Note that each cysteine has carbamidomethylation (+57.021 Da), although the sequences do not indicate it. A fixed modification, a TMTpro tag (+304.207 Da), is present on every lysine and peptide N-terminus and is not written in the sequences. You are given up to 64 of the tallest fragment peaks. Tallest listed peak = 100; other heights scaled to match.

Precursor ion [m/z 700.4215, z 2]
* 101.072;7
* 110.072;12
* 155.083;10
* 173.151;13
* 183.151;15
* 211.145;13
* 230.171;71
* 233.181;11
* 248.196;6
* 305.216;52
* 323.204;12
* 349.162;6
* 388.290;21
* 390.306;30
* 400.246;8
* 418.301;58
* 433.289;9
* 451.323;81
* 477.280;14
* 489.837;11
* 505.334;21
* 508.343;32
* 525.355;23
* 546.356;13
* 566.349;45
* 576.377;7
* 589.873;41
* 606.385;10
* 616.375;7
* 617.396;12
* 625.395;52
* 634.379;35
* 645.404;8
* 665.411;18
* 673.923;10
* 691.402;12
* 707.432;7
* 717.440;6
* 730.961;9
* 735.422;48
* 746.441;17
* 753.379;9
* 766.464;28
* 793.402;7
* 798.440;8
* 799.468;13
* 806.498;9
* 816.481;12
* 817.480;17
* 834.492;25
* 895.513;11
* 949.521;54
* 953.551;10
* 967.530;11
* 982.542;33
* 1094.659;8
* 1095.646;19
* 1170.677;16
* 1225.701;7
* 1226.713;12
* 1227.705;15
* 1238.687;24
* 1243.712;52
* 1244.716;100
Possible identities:
- LSETVDK - 99%
Modifications: only the fixed ones
Formula: C49[13C]14H108N10[15N]4O20
Calculated mass: 1398.8215 Da
Error: +4.9 ppm
Cleavages seen: 6 of 6
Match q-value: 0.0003
From protein: Liprin-alpha-3 (Ppfia3, P60469)
Position in protein: 430-436
Taxon: Mus musculus
Assigned peaks:
451.323: y1
566.349: y2
665.411: y3
766.464: y4
895.513: y5
982.542: y6
418.301: b1
505.334: b2
634.379: b3
735.422: b4
834.492: b5
949.521: b6
616.375: b3-H2O
816.481: b5-H2O
390.306: a1
606.385: a3
707.432: a4
806.498: a5
305.216: intact tag

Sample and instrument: The sample was prepared from Mus musculus. Recorded for this sample: material: medial prefrontal cortex. Digestion protease: trypsin. MS instrument: Orbitrap Fusion Lumos.